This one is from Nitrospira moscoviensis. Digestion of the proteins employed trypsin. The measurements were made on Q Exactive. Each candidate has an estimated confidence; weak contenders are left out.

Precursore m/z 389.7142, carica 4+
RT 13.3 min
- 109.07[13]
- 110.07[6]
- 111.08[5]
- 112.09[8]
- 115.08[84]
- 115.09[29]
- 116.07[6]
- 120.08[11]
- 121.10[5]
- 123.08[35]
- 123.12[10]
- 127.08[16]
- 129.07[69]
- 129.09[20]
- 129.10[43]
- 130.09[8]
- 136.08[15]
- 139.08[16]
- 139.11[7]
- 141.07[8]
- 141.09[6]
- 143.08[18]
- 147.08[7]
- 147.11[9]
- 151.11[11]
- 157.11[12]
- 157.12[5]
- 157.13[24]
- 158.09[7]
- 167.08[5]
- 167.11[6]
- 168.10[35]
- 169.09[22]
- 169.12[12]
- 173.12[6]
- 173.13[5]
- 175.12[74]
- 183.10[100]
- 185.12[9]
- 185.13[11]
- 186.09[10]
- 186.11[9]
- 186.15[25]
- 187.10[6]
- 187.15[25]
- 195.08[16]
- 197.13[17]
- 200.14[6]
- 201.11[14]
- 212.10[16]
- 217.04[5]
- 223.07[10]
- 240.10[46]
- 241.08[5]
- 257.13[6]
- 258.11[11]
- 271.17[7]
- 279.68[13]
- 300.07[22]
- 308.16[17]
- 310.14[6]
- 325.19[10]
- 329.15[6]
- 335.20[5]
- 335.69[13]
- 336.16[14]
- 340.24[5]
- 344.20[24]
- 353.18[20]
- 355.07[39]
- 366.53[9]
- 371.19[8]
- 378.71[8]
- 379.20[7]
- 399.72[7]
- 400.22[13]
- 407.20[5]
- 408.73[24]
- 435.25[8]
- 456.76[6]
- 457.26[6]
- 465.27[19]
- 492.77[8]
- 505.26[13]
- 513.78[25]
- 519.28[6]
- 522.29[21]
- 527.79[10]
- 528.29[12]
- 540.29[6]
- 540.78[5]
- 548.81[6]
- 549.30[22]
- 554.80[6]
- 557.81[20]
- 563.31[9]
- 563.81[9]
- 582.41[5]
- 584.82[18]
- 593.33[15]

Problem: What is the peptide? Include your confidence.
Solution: {"EQLAANLEEARRR": "very strong"}

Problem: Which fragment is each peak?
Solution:
* 112.09 = imm R-NH3
* 157.11 = y1-H2O
* 158.09 = y1-NH3
* 175.12 = y1
* 240.10 = b2-H2O
* 241.08 = b2-NH3
* 257.13 = int. AAN
* 258.11 = b2
* 271.17 = y4-NH3 2+
* 279.68 = y4 2+
* 335.20 = y5-H2O 2+
* 335.69 = y5-NH3 2+
* 344.20 = y5 2+
* 353.18 = b3-H2O
* 371.19 = b3
* 399.72 = y6-H2O 2+
* 400.22 = y6-NH3 2+
* 408.73 = y6 2+
* 456.76 = y7-NH3 2+
* 457.26 = y7-NH3 2+ isotope
* 465.27 = y7 2+
* 513.78 = y8-NH3 2+
* 522.29 = y8 2+
* 548.81 = y9-H2O 2+
* 549.30 = y9-NH3 2+
* 557.81 = y9 2+
* 584.82 = y10-NH3 2+
* 593.33 = y10 2+

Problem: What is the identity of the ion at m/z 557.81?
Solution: The ion y9 2+ gives the peak at m/z 557.81; it corresponds to the last 9 residues (ANLEEARRR), charge 2+.